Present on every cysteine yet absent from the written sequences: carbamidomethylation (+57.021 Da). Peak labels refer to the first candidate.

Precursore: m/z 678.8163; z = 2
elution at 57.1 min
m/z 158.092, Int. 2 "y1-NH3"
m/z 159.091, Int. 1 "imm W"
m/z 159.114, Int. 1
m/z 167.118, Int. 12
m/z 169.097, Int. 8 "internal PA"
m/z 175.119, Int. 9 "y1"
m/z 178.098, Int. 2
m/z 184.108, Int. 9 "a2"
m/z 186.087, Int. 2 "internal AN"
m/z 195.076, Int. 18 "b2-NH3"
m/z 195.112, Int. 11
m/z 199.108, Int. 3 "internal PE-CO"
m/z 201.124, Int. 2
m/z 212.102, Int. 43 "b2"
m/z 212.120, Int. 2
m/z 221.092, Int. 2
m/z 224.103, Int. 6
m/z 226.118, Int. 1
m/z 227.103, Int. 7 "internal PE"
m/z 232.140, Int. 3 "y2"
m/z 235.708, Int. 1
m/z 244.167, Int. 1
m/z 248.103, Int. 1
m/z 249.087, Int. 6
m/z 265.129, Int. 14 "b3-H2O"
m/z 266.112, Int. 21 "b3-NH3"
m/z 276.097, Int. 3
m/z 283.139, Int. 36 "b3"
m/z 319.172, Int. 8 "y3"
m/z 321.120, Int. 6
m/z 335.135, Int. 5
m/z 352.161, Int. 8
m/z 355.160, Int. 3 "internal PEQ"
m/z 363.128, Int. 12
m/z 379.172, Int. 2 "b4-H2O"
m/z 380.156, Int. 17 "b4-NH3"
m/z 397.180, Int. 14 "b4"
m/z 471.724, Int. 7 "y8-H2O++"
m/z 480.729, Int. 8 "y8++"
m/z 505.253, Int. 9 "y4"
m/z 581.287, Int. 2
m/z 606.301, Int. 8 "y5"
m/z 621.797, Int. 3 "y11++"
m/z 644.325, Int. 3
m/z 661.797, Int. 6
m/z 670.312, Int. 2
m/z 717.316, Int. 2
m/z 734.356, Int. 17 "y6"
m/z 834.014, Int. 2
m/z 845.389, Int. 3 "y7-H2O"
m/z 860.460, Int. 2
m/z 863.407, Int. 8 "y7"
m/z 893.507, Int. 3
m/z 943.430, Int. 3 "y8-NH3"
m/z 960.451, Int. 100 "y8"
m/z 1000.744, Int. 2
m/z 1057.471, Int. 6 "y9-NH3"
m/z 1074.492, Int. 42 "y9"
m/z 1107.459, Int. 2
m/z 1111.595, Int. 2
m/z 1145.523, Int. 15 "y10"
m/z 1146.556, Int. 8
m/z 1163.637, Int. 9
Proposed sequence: NPANPEQTWSGR
Estimated confidence: 99%
Precursor mass error: -2.8 ppm; Bonds covered: 11 of 11; From protein: DNA-binding protein, H-NS family (SPO0367, Q5LXF9); Residues: 72-83; Taxon: Ruegeria pomeroyi; Neutral mass: 1355.618 Da

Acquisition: Species listed for the study: Alteromonas macleodii and Ruegeria pomeroyi DSS-3. Conditions of this sample: strain: DSS-3; material: cells; medium: acetate. The protease here was trypsin. The instrument was Orbitrap Fusion.